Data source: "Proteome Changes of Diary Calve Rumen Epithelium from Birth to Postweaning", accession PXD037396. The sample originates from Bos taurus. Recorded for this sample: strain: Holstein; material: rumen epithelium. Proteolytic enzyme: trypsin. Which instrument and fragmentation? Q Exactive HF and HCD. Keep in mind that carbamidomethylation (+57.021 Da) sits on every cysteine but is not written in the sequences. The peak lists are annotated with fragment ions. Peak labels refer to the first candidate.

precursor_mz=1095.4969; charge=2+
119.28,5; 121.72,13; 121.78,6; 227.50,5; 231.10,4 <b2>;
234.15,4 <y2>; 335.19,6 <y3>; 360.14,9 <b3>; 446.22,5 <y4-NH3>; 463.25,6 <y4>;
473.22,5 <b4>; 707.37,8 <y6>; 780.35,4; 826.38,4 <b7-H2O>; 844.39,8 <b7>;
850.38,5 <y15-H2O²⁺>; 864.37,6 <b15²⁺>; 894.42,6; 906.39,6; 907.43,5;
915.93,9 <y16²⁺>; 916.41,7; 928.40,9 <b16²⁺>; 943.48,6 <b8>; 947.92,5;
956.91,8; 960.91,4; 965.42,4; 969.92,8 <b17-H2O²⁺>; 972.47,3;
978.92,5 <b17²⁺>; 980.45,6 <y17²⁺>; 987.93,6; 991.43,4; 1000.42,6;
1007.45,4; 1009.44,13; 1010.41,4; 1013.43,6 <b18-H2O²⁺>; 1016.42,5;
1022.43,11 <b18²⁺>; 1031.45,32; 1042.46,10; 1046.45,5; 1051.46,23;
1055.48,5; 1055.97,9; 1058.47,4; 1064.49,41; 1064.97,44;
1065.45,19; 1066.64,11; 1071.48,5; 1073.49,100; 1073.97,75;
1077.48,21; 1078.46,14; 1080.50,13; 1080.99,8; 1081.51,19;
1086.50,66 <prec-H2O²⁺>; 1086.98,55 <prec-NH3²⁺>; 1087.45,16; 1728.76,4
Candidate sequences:
- TEELNKEVASNTEMIQTSK + a calcium ion in place of two protons (+37.947 Da) (site open) (confidence 90%)
From protein: KRT15 protein (KRT15, Q17QL7) | Organism: Bos taurus | Precursor neutral mass: 2188.979 Da